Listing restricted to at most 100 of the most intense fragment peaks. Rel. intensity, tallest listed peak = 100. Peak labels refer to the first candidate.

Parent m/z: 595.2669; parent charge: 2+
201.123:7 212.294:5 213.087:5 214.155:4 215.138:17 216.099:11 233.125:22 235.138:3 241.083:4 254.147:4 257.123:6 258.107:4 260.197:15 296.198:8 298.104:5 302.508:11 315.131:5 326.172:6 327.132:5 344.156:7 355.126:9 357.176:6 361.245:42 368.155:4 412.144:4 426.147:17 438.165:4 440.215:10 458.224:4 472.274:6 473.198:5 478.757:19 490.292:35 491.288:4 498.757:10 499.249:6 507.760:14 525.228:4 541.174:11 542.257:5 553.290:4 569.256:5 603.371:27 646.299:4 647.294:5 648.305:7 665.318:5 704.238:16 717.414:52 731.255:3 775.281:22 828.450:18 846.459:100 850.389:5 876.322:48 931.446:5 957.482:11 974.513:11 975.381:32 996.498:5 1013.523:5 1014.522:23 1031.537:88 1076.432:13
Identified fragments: 426.147 (y3); 541.174 (y4); 704.238 (y5); 775.281 (y6); 876.322 (y7); 975.381 (y8); 1076.432 (y9); 215.138 (b2); 296.198 (b3-H2O)
Best match: LTVTAYDC[Cysteinyl]GK - 90%
Modified residues: cysteinylation on C8
Chemical formula: C49H80N12O18S2
Precursor mass error: +3.2 ppm
Matched intensity: 21%
Backbone bonds with an ion: 7 of 9
Protein: Calsyntenin-1 (CLSTN1, O94985)
Position in protein: 235-244
Taxon: Homo sapiens
Order not fixed by the main ion series: C8-K10

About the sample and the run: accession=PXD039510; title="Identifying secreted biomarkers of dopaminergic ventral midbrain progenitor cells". The sample comes from Homo sapiens. Recorded for this sample: method: label-free LC-MS/MS, Q Exactive HF-X. The enzyme used for digestion was trypsin. The technique used to fragment the peptides was HCD.